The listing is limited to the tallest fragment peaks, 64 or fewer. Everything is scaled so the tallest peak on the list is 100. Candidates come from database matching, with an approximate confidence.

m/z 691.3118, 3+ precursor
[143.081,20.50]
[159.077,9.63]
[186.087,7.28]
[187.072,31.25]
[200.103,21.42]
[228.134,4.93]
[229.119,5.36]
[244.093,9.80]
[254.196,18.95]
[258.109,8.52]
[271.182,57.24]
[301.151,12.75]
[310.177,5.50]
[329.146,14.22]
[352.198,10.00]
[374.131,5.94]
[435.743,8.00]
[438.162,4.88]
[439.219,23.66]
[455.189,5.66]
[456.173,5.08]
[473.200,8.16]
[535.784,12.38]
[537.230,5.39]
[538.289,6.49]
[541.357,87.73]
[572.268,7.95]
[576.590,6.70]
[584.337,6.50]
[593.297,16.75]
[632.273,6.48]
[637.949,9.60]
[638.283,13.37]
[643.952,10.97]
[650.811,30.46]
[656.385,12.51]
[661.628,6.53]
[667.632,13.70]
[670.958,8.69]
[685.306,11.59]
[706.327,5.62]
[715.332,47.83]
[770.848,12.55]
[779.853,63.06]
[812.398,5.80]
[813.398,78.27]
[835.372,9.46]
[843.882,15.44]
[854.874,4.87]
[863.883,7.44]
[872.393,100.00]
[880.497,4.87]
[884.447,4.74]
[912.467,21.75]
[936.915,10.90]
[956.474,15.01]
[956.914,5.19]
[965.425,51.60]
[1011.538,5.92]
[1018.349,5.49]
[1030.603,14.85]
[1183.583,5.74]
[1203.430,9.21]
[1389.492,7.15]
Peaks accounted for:
- y4, 541.36
- y4 2+, 271.18
- y5 +D, 656.39
- y7 2+ +VD, 435.74
- y9 2+ +AE, 535.78
- y10 2+ +D, 593.30
- y11 2+ +D, 650.81
- y12 2+ +E, 715.33
- y13 2+ +E, 779.85
- y14 2+ +Q, 843.88
- y15 2+ +G, 872.39
- y16 2+ +E, 936.92
- y17 2+ +G, 965.43
- y17 3+, 643.95
- y18 3+ +A, 667.63
- b2 +AA, 143.08
- b3 +G, 200.10
- b4 +E, 329.15
- y12-H2O 2+, 706.33
- y13-H2O 2+, 770.85
- y14-NH3 2+, 835.37
- y15-NH3 2+, 863.88
- y17-NH3 2+, 956.91
- a4, 301.15
- prec-H2O 3+, 685.31
- int GE-CO, 159.08
- int GQ, 186.09
- int GE, 187.07
- int EV, 229.12
- int GEG, 244.09
- int QE, 258.11
Best candidate: AAGEGQEEDDAEVDDPRLR
Match confidence: 0.99
Modifications: none
Chemical formula: C82H130N26O37
Mass error: +2.2 ppm
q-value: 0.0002
Protein: Microfibrillar-associated protein 1 (Mfap1, Q9W062)
Observed mass: 2070.914 Da
Stretches of unproven order: A11-E12, V13-D14, P16-R19

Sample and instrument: The sample is from Drosophila melanogaster. Conditions of this sample: strain: S2R+; material: cells; silac mix: Hakai knockdown (heavy) vs lacZ control knockdown (light), forward. Digestion was done with trypsin. MS/MS on Q Exactive Plus, fragmentation by HCD.